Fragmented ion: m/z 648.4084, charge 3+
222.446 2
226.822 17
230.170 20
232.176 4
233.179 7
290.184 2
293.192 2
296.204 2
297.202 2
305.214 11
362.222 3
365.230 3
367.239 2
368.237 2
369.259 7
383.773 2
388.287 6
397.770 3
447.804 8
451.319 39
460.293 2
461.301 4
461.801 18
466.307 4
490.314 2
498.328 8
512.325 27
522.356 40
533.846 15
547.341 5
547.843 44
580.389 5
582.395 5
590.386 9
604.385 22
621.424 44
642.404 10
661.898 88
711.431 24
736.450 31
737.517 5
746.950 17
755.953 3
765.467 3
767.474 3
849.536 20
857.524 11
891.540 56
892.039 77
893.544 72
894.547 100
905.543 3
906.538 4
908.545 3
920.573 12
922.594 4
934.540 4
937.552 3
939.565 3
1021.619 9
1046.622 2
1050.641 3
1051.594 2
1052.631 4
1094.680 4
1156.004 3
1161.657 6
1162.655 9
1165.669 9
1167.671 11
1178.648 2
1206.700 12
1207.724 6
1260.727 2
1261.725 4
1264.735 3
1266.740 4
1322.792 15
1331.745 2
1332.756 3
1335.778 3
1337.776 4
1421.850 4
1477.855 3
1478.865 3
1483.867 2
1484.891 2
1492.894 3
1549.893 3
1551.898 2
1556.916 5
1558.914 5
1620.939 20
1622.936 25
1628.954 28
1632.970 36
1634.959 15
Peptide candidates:
1. [TMTpro]-K[TMTpro]GQTALDVAK[TMTpro] [99%]
Elemental formula: C68[13C]21H154N16[15N]6O24; Calculated mass: 1942.2033 Da; Matched intensity: 42%; Bond coverage: 9 of 9; Species: Bdellovibrio bacteriovorus; Neutral mass: 1942.203 Da; Order not shown by the fragments: none
Marked peaks: b_7 2+ at 661.898, y_3 at 621.424, b_5 2+ at 547.843, y_2 at 522.356, y_1 at 451.319, y_4 at 736.450, b_4 2+ at 512.325, b_8 2+ at 711.431, b_6 2+ at 604.385, y_5 at 849.536, b_3 2+ at 461.801, b_9 2+ at 746.950, b_7 at 1322.792, y_6 at 920.573, y_9 at 1206.700, cleaved tag at 305.214, prec-H2O 3+ at 642.404, y_7 at 1021.619, b_1 2+ at 369.259, b_1 at 737.517, b_8 at 1421.850, b_3 at 922.594, b_5 at 1094.680, b_9 at 1492.894, b_2 2+ at 397.770

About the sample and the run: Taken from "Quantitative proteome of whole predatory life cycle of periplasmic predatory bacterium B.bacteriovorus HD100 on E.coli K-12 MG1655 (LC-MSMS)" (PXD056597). Derived from Bdellovibrio bacteriovorus HD100. The study measures the proteome of the predatory bacterium Bdellovibrio bacteriovorus HD100 across its whole predatory life cycle on Escherichia coli K-12 MG1655 prey, sampling from 15 min to 7 h after mixing, plus attack-phase predator and prey-only controls. Each biological replicate (five in total) was TMTpro 18-plex labelled with a pooled reference, then fractionated at high pH before LC-MS/MS. Sample details: strain: HD100 and K-12 MG1655; material: cell pellet; genotype: wild type; medium: Ca/HEPES buffer. Proteolysis was carried out with trypsin. Recorded on Orbitrap Fusion Lumos.